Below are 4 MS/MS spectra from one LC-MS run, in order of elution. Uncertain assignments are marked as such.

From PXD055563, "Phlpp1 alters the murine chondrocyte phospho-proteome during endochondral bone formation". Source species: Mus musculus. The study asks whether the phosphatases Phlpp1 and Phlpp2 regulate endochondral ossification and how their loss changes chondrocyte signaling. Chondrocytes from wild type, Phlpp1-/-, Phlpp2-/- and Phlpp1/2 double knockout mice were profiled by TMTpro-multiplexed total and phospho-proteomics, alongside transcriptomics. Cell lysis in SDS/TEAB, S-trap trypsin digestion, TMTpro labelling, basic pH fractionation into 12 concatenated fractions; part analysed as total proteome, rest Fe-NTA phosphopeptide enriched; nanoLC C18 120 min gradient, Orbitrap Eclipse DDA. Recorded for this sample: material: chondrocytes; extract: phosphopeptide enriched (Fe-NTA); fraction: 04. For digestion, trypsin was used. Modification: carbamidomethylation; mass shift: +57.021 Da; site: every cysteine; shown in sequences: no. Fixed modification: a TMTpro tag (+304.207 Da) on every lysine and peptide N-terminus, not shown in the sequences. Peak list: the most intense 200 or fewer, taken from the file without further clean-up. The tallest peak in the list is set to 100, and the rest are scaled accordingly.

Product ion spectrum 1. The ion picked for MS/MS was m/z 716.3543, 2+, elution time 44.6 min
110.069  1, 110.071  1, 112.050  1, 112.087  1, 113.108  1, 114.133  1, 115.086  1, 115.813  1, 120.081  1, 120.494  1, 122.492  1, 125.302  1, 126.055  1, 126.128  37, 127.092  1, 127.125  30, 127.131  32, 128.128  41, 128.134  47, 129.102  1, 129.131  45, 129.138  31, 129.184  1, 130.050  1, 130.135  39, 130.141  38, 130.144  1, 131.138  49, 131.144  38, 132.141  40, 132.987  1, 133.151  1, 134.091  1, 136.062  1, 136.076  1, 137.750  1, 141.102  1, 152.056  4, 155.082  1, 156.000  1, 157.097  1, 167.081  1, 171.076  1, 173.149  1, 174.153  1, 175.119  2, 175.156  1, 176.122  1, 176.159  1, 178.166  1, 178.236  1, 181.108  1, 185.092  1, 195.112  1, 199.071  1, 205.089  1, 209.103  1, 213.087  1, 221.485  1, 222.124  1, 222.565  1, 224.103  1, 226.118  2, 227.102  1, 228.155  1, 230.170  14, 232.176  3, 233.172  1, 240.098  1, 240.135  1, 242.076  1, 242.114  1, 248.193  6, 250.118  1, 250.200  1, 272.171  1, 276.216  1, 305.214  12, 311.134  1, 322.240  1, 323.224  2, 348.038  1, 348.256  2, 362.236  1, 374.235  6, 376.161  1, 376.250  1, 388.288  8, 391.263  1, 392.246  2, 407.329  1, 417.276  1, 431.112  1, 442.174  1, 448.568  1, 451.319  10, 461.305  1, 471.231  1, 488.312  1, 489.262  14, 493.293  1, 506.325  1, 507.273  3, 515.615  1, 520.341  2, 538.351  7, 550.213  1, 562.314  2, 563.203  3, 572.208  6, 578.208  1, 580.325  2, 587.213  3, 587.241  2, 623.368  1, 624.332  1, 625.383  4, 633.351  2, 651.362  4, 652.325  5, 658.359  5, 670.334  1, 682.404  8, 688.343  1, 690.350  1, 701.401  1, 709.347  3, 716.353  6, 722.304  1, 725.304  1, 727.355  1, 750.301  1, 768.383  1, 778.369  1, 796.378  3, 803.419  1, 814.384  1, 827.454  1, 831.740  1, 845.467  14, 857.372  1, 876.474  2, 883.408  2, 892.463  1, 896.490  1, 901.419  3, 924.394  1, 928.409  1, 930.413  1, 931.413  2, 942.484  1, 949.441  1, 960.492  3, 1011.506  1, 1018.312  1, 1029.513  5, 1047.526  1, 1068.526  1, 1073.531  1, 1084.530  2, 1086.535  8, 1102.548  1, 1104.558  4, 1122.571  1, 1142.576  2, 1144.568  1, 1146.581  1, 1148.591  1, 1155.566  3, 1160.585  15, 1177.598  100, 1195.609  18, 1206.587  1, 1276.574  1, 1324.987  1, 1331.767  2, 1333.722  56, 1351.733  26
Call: S(ph)DYGSSK
Posterior probability: 99%
PTMs: phosphorylation on S1; Precursor error: +0.1 ppm; Bond coverage: 6 of 6
Fragment ions: 131.138 reporter, 128.134 reporter, 129.131 reporter, 128.128 reporter, 132.141 reporter, 130.135 reporter, 130.141 reporter, 131.144 reporter, 126.128 reporter, 127.131 reporter, 129.138 reporter, 127.125 reporter, 845.467 y(5), 489.262 b(2)-H3PO4, 305.214 tag ion, 451.319 y(1), 682.404 y(4), 538.351 y(2), 716.353 precursor++, 652.325 b(3)-H3PO4, 625.383 y(3), 709.347 b(4)-H3PO4, 960.492 y(6), 796.378 b(5)-H3PO4, 520.341 y(2)-H2O, 883.408 b(6)-H3PO4, 587.241 b(2), 750.301 b(3), 942.484 y(6)-H2O, 827.454 y(5)-H2O, 130.144 reporter, 722.304 a(3), 133.151 reporter, 136.076 imm(Y)

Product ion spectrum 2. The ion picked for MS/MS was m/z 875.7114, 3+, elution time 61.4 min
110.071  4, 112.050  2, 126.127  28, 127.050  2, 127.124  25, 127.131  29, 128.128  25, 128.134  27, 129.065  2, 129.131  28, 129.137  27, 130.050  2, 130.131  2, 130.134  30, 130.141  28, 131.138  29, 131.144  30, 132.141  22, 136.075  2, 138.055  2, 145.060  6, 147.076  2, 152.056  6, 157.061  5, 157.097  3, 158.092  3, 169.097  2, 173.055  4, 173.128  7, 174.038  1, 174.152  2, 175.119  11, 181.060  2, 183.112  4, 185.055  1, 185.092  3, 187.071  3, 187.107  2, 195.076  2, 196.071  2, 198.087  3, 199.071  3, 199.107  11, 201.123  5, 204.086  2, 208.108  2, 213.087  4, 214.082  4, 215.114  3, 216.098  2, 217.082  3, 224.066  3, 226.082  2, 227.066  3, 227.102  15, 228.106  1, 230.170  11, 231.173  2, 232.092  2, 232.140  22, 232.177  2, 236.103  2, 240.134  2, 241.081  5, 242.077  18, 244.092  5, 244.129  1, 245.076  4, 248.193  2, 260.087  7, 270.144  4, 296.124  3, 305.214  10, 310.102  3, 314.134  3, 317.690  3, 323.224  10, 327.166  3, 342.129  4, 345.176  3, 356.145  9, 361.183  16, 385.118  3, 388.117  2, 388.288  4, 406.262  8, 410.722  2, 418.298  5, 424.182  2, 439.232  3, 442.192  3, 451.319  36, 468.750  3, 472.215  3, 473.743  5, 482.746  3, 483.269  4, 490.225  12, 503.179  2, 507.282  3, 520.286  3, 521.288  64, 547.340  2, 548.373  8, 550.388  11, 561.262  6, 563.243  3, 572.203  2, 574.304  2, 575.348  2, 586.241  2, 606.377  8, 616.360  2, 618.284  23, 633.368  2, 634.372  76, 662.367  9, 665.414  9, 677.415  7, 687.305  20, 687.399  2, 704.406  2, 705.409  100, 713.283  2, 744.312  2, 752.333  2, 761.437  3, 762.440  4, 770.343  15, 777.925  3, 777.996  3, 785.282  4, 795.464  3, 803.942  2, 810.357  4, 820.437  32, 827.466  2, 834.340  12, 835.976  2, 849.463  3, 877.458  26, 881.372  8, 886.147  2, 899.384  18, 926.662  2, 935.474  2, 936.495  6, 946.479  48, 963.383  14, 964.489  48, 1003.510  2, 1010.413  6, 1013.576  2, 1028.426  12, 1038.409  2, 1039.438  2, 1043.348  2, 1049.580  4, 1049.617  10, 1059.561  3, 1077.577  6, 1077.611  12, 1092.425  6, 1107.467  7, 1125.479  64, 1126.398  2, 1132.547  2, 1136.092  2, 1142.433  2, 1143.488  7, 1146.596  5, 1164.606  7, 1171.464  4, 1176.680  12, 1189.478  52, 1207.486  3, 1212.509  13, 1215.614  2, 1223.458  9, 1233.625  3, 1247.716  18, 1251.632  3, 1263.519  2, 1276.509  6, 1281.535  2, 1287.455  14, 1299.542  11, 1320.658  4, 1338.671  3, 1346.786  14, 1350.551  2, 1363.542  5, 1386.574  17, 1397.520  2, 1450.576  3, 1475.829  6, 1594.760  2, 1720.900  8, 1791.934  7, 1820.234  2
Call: TDLAN(deam)GSLSSSPEEM(ox)S(ph)GAEEGR
Posterior probability: 90%
PTMs: deamidation on N5, oxidation on M15 and phosphorylation on S16; Precursor error: +0.1 ppm; Bond coverage: 18 of 21
Fragment ions: 705.409 b(4), 634.372 b(3), 521.288 b(2), 1189.478 y(11)-H3PO4, 946.479 b(7)-H2O, 964.489 b(7), 820.437 b(5), 131.144 reporter, 130.134 reporter, 127.131 reporter, 131.138 reporter, 126.127 reporter, 129.131 reporter, 130.141 reporter, 128.134 reporter, 129.137 reporter, 877.458 b(6), 128.128 reporter, 127.124 reporter, 618.284 y(6), 232.140 y(2), 132.141 reporter, 687.305 y(7)-H3PO4, 242.077 int. N(deam)GS-H2O, 361.183 y(3), 227.102 int. PE, 1287.455 y(11), 963.383 y(9)-H3PO4, 490.225 y(4), 834.340 y(8)-H3PO4, 175.119 y(1), 199.107 int. PE-CO, 305.214 tag ion, 356.145 int. PEE, 1223.458 y(11)-CH4SO, 406.262 b(1), 606.377 a(3), 173.128 int. SL-CO, 677.415 a(4), 1164.606 b(9), 260.087 int. N(deam)GS, 936.495 a(7), 1092.425 y(10)-H3PO4, 1276.509 y(12)-H3PO4, 1077.577 b(8), 561.262 y(5), 145.060 int. GS, 244.092 int. AN(deam)G, 1146.596 b(9)-H2O, 201.123 int. SL, 1363.542 y(13)-H3PO4, 1320.658 b(11)-H2O, 785.282 y(7), 183.112 int. SL-H2O, 1049.580 a(8), 173.055 int. N(deam)G, 185.092 int. SP, 314.134 int. SPE, 345.176 int. GSLS, 1450.576 y(14)-H3PO4, 1059.561 b(8)-H2O, 849.463 a(6), 215.114 y(2)-NH3, 158.092 y(1)-NH3, 187.071 int. AN(deam), 157.097 int. SP-CO, 1251.632 b(10), 296.124 int. SPE-H2O, 1233.625 b(10)-H2O, 472.215 y(4)-H2O, 1338.671 b(11), 127.050 int. GS-H2O, 503.179 int. PEEM(ox), 1043.348 y(9)-H2O, 1126.398 y(10)-CH4SO, 130.131 reporter, 129.065 int. GA, 687.399 b(4)-H2O, 1397.520 y(13)-CH4SO, 616.360 b(3)-H2O, 228.106 int. PE M+1

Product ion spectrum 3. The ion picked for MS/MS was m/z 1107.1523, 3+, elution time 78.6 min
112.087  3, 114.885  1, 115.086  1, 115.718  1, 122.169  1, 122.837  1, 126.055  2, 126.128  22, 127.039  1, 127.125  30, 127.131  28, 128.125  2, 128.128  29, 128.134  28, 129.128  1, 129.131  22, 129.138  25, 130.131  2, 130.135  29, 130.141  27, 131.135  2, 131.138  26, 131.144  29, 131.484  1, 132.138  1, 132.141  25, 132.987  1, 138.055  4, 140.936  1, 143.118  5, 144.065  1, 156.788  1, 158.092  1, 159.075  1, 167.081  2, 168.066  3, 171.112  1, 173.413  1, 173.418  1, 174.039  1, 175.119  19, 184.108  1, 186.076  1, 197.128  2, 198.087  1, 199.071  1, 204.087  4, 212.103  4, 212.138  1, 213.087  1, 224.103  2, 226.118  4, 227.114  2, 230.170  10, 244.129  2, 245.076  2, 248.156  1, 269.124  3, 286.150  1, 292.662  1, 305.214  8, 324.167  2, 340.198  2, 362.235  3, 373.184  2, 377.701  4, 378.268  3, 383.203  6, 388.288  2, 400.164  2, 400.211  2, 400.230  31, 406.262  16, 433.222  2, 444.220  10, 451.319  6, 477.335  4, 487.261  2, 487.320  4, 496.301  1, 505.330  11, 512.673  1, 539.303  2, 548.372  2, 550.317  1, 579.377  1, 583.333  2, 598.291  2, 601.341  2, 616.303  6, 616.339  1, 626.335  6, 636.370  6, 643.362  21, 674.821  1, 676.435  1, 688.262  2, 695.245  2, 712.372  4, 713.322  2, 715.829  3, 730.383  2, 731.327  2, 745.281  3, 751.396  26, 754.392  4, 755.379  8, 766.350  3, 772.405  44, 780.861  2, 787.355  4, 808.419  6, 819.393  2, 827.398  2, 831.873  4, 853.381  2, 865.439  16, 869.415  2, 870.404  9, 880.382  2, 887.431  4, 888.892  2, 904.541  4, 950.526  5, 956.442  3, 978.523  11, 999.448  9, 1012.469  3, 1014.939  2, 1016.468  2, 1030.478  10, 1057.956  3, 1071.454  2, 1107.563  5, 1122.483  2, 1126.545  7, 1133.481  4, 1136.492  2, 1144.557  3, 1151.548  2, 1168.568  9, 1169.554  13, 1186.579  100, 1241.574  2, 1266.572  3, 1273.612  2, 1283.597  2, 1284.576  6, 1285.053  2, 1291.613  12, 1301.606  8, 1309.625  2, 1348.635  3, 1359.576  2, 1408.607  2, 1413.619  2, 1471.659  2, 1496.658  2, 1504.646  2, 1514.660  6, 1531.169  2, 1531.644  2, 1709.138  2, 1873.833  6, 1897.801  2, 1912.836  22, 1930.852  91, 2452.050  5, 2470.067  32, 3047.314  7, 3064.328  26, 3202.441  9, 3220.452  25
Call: TVMDGGLESDGPNMT(ph)EN(deam)GLEDESRPQR
Posterior probability: 90%
PTMs: phosphorylation on T15 and deamidation on N17; Precursor error: +0.3 ppm; Bond coverage: 17 of 26
Fragment ions: 1186.579 y(10), 772.405 y(6), 400.230 y(3), 127.125 reporter, 130.135 reporter, 131.144 reporter, 128.128 reporter, 128.134 reporter, 127.131 reporter, 130.141 reporter, 751.396 b(4), 131.138 reporter, 132.141 reporter, 129.138 reporter, 1912.836 y(17)-H3PO4, 126.128 reporter, 129.131 reporter, 643.362 y(5), 175.119 y(1), 406.262 b(1), 865.439 b(6), 1169.554 y(10)-NH3, 1291.613 b(10)-H2O, 978.523 b(7), 505.330 b(2), 444.220 y(7)++, 999.448 y(8)-NH3, 870.404 y(7)-NH3, 1168.568 y(10)-H2O, 1301.606 y(11), 305.214 tag ion, 755.379 y(6)-NH3, 383.203 y(3)-NH3, 1284.576 y(11)-NH3, 636.370 b(3), 626.335 y(5)-NH3, 808.419 b(5), 143.118 int. GL-CO, 950.526 a(7), 377.701 y(6)-H2O++, 212.103 int. PN, 226.118 int. PQ, 487.320 b(2)-H2O, 477.335 a(2), 754.392 y(6)-H2O, 887.431 y(7), 1348.635 b(11)-H2O, 715.829 y(12)++, 378.268 a(1), 269.124 int. GPN, 112.087 imm(R-NH3), 1057.956 y(19)-H3PO4++, 400.164 int. GPNM, 1309.625 b(10), 539.303 y(4)-NH3, 373.184 int. ESR, 131.135 reporter, 128.125 reporter, 1413.619 y(12)-NH3, 1122.483 y(20)-H3PO4++, 1408.607 y(26)-H3PO4++, 130.131 reporter, 245.076 int. EN(deam), 1016.468 y(8), 1283.597 y(11)-H2O, 869.415 y(7)-H2O, 158.092 y(1)-NH3, 184.108 int. PN-CO, 286.150 y(2)-NH3, 129.128 reporter, 132.138 reporter, 171.112 int. GL

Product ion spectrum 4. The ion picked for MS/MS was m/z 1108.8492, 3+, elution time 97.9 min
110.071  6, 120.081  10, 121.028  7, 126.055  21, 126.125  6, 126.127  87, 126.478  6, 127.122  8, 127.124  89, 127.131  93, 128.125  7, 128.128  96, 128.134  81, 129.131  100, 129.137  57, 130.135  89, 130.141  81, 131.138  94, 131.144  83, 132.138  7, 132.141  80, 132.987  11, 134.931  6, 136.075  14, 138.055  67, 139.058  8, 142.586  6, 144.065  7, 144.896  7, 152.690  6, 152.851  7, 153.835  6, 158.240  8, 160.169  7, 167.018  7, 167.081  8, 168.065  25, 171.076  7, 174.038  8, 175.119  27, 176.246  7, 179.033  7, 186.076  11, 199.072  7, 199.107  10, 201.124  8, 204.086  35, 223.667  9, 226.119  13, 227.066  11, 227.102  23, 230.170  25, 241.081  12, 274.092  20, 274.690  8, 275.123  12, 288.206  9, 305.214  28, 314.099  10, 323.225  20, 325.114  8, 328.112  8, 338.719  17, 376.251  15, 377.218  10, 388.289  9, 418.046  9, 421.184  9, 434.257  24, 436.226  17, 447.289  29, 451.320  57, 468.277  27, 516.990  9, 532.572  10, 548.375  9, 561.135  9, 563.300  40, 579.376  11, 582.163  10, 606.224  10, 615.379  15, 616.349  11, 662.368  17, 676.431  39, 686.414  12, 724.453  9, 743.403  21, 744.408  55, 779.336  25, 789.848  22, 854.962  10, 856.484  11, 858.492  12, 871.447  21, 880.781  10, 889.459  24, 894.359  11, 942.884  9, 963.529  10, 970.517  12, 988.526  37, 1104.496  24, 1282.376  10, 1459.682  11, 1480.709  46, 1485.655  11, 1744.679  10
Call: EEPQTVPEM(ox)PGETPPLS(ph)PIDMESQER picked at isotope +1
Posterior probability: 65%
Competing matches: EEPQTVPEMP(ox)GETPPLS(ph)PIDMESQER picked at isotope +1 (20%); anything else (15%)
The fragments leave the site open.
Fragment ions, taking the likeliest candidate: 129.131 reporter, 128.128 reporter, 131.138 reporter, 127.131 reporter, 130.135 reporter, 127.124 reporter, 126.127 reporter, 131.144 reporter, 130.141 reporter, 128.134 reporter, 132.141 reporter, 129.137 reporter, 1480.709 y(13)-H3PO4, 563.300 b(2), 988.526 b(6), 305.214 tag ion, 175.119 y(1), 779.336 y(6), 1104.496 y(9), 889.459 b(5), 434.257 b(1), 789.848 y(13)++, 871.447 b(5)-H2O, 970.517 b(6)-H2O, 894.359 y(7), 127.122 reporter, 128.125 reporter, 132.138 reporter, 126.125 reporter